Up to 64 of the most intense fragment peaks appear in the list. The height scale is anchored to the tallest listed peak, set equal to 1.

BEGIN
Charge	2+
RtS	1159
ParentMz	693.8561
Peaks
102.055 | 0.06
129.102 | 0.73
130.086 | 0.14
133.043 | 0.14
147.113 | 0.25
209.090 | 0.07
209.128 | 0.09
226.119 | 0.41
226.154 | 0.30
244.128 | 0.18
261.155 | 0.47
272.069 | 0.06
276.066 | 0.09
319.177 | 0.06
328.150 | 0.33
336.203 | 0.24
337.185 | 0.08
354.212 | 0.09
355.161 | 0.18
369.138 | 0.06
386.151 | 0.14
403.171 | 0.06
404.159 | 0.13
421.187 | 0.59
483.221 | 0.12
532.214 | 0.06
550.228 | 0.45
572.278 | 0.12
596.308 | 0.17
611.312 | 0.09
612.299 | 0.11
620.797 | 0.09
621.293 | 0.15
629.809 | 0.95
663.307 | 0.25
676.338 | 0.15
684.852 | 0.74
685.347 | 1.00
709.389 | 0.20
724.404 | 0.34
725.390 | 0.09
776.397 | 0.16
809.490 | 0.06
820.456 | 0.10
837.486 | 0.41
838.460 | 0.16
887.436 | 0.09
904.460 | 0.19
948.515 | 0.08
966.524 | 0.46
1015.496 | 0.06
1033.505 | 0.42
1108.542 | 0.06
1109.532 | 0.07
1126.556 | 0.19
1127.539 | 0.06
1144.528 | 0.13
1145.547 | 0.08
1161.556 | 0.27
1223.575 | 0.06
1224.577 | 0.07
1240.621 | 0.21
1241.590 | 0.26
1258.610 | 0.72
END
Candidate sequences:
1. KPQEQLLEC[Carbamidomethyl]NK [0.99]
PTMs: carbamidomethylation on C9; Formula: C58H99N17O20S; Monoisotopic mass: 1385.6973 Da; Precursor error: +0.3 ppm; Intensity explained: 89%; Bonds covered: 10 of 10; Measured neutral mass: 1385.698 Da; Order not shown by the fragments: none
Fragment matches:
imm E	102.055
y1-H2O	129.102
y1-NH3	130.086
imm C(cam)	133.043
y1	147.113
b2-NH3	209.128
internal-PQ	226.119
b2	226.154
y2-NH3	244.128
y2	261.155
b3-H2O	336.203
b3-NH3	337.185
b3	354.212
internal-PQE	355.161
y3-NH3	404.159
y3	421.187
internal-PQEQ	483.221
y4-H2O	532.214
y4	550.228
y9-H2O++	572.278
internal-PQEQL	596.308
b5	611.312
b10-NH3++	612.299
b10++	620.797
y10-NH3++	621.293
y10++	629.809
y5	663.307
p-H2O++	684.852
p-NH3++	685.347
internal-PQEQLL	709.389
b6	724.404
y6	776.397
a7	809.490
b7-NH3	820.456
b7	837.486
y7-NH3	887.436
y7	904.460
b8-H2O	948.515
b8	966.524
y8-H2O	1015.496
y8	1033.505
b9-H2O	1108.542
b9-NH3	1109.532
b9	1126.556
y9-NH3	1144.528
y9	1161.556
b10-NH3	1223.575
b10-NH3 isotope	1224.577
y10-NH3	1241.590
y10	1258.610

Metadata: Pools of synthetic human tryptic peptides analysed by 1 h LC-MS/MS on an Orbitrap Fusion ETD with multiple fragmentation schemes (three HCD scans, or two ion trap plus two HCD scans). Sample conditions: run type: standard. Fragmentation was carried out by HCD. Origin: chemical peptide synthesis.